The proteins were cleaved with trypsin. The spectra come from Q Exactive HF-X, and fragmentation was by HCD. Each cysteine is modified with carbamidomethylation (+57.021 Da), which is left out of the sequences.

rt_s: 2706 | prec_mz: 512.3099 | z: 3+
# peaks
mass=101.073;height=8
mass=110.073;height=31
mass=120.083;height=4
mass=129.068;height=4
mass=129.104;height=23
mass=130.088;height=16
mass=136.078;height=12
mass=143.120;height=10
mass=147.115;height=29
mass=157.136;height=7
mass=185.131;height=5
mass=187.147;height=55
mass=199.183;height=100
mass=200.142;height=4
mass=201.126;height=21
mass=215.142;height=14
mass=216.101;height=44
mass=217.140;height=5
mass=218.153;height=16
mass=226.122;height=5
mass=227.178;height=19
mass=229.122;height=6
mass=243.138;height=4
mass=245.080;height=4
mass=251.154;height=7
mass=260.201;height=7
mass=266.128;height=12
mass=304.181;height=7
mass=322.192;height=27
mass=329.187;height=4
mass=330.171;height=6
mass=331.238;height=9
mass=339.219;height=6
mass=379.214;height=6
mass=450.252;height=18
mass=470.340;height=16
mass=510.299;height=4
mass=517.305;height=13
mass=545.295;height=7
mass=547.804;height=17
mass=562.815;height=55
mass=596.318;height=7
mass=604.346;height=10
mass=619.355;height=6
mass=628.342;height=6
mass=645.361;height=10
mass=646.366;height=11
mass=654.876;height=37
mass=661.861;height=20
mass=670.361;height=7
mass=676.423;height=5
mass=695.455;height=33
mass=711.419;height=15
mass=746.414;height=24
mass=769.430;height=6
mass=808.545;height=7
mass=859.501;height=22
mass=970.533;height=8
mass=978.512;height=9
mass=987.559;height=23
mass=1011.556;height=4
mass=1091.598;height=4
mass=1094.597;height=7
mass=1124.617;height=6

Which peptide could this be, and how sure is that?
LIALHQITQGELAK
Certainty: confident, 99%

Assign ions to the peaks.
m/z 101.073: immonium Q
m/z 110.073: immonium H
m/z 129.104: y1-18
m/z 130.088: y1-17
m/z 147.115: y1
m/z 157.136: int(IA-28)
m/z 185.131: int(IA)
m/z 187.147: int(IT-28)
m/z 199.183: a2
m/z 200.142: y2-18
m/z 201.126: y2-17
m/z 215.142: int(IT)
m/z 218.153: y2
m/z 227.178: b2
m/z 243.138: int(EL)
m/z 251.154: int(LH)
m/z 266.128: int(HQ)
m/z 322.192: int(ALH)
m/z 331.238: y3
m/z 379.214: int(LHQ)
m/z 450.252: int(ALHQ)
m/z 517.305: y5
m/z 562.815: y10(2+)
m/z 619.355: y11(2+)
m/z 628.342: y6-17
m/z 645.361: y6
m/z 646.366: y12-17(2+)
m/z 654.876: y12(2+)
m/z 676.423: b6
m/z 711.419: y13(2+)
m/z 746.414: y7
m/z 859.501: y8
m/z 970.533: y9-17
m/z 987.559: y9
m/z 1124.617: y10

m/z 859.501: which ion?
The ion at m/z 859.501 is y8, corresponding to the last 8 residues (ITQGELAK), charge 1+.

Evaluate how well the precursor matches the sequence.
Theoretical m/z = 512.3032, thus error = +13.0 ppm.

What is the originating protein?
DNA-binding protein Spo0J-like (noc, A0A1D2JYU8, Brochothrix thermosphacta), residues 139 to 152.

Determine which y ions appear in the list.
y1, y2, y3, y5, y6, y7, y8, y9, y10, y11, y12 and y13.